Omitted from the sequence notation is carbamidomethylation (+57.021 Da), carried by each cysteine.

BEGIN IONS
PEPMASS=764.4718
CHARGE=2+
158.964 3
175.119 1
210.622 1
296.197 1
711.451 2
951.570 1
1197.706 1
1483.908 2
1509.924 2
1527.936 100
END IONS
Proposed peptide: ITVFVTRPGLVIGR
Confidence in the match: uncertain, 60%
Other candidates: none found
Observed mass: 1526.929 Da
What each peak is:
y(1): 175.12
y(7): 711.45
y(9)-NH3: 951.57
y(11)-NH3: 1197.71
b(3)-H2O: 296.20
parent: 1527.94

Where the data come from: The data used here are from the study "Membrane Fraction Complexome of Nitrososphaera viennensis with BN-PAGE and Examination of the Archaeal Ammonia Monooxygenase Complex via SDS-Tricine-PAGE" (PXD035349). This sample is of Nitrososphaera viennensis EN76 origin. The study characterises the membrane protein complexes of the ammonia-oxidizing archaeon Nitrososphaera viennensis to determine the subunit composition of the ammonia monooxygenase (AMO) complex. Membrane proteins from bioreactor-grown cells were separated by blue native PAGE, and gel bands were analysed by proteomics. The main AMO band was further resolved by SDS-Tricine-PAGE, and an AmoC band was digested with trypsin, chymotrypsin or GluC to distinguish AmoC homologs. Sample conditions: strain: EN76; material: membrane fraction; medium: freshwater medium with ammonium chloride and pyruvate; setting: continuous bioreactor culture; extract: n-dodecyl-beta-D-maltoside solubilised membrane proteins, gel bands. Cleavage enzyme: trypsin. Tandem mass spectra were obtained on Q Exactive HF. Note that fragments of known charge are reported as if singly charged.